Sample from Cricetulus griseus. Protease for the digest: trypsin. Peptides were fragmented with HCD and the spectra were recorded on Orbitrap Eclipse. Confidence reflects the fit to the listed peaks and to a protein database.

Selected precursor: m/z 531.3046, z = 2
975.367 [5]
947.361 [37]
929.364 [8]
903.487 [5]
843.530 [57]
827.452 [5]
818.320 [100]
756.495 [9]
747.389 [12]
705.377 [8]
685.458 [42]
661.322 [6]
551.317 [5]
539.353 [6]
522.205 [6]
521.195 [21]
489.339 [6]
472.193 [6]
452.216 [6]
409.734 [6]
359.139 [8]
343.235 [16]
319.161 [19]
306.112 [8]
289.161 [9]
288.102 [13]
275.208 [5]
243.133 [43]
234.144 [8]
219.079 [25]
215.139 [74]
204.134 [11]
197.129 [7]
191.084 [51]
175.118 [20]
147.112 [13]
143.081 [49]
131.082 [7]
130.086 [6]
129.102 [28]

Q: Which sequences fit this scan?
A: SMSAPVTLKK
ID confidence: 0.99
Also possible: none close

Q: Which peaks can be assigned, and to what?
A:
147.112,y1 +K
275.208,y2 +K
489.339,y4 +TL
685.458,y6 +PV
343.235,y6++
756.495,y7 +A
843.530,y8 +S
219.079,b2 +SM
306.112,b3 +S
129.102,y1-H2O
130.086,y1-NH3
288.102,b3-H2O
359.139,b4-H2O
191.084,a2
539.353,internal-PVTLK

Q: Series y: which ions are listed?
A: y1, y2, y4, y6, y7 and y8.

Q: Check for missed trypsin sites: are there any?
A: 1 in total, after K9.